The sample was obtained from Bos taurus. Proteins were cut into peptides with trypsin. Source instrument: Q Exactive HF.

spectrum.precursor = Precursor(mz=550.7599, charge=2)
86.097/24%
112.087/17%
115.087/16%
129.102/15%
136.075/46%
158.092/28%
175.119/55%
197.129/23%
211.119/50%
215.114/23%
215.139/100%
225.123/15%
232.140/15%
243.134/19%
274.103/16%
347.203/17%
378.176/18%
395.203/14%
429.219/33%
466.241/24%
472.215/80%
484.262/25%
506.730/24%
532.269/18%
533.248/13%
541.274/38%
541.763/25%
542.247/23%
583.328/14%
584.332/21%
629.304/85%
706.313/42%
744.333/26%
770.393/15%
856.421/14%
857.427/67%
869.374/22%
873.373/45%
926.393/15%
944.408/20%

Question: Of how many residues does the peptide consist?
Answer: Peptide length = 9 residues.

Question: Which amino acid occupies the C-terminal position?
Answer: Arginine, i.e. R.

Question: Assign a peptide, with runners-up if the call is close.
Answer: AREDYAYGR
Conf.: very high, 99%

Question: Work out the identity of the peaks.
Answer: 629.304 y5; 472.215 b4; 175.119 y1; 211.119 b2-NH3; 136.075 Y immonium; 873.373 y7; 706.313 b6; 158.092 y1-NH3; 744.333 y6; 466.241 y4; 506.730 y8-NH3++; 215.114 y2-NH3; 542.247 precursor-NH3++; 869.374 b7; 378.176 y3-NH3; 112.087 R-NH3 immonium; 232.140 y2; 926.393 b8; 395.203 y3

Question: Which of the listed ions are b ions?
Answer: b4, b6, b7 and b8.

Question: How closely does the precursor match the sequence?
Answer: The deviation from the calculated m/z of 550.7596 is +0.5 ppm.

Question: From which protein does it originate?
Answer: Sarcosine dehydrogenase (SARDH, E1BB28), residues 533 to 541.

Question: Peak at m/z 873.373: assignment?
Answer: Peak m/z 873.373 -> y7: the last 7 residues (EDYAYGR), charge 1+.